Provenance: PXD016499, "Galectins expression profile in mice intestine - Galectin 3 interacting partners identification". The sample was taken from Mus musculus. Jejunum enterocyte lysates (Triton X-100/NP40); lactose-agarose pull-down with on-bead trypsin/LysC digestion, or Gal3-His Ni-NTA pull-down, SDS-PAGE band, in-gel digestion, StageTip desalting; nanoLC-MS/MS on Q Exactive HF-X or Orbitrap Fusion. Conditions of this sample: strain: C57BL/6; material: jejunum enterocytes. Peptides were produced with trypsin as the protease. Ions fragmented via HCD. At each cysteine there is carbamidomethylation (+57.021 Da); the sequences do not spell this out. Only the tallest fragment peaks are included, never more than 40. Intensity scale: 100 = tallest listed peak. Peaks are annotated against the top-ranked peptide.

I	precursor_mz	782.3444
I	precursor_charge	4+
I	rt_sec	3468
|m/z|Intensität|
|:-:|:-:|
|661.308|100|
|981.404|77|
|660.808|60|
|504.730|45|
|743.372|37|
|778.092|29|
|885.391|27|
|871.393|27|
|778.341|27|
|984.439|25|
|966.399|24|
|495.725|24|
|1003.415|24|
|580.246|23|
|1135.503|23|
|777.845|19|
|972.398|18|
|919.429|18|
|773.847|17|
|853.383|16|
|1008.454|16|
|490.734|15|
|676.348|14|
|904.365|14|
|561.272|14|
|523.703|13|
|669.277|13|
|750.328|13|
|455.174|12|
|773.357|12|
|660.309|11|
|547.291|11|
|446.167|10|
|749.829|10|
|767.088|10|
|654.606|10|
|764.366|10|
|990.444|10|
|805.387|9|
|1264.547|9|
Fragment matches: none
Putative peptide: unknown
Precursor neutral mass: 3125.348 Da